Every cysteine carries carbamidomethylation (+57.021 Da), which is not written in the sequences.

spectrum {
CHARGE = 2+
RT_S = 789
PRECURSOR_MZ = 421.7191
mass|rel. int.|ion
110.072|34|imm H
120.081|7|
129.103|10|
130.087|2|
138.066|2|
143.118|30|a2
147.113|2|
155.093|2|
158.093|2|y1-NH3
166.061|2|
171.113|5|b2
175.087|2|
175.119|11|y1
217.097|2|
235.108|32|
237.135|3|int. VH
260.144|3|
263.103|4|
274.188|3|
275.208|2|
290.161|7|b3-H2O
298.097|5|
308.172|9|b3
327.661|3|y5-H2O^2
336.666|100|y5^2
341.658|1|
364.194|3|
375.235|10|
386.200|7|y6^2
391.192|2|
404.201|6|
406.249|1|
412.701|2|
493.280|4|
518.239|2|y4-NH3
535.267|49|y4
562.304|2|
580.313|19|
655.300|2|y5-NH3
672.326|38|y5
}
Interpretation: AVHSWSR
Confidence: 95%
Modifications: none
Formula: C37H55N13O10
Explained intensity: 70%
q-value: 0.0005
Organism: Homo sapiens
Precursor neutral mass: 841.424 Da

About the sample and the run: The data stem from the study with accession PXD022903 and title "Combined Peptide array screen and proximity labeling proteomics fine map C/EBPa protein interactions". The sample comes from Homo sapiens. Experimental condition: strain: NB4; material: cells; extract: neutravidin pulldown of biotinylated proteins; method: BioID, label-free DDA, Q Exactive HF-X. Protein digestion was performed with trypsin. Ions fragmented via HCD.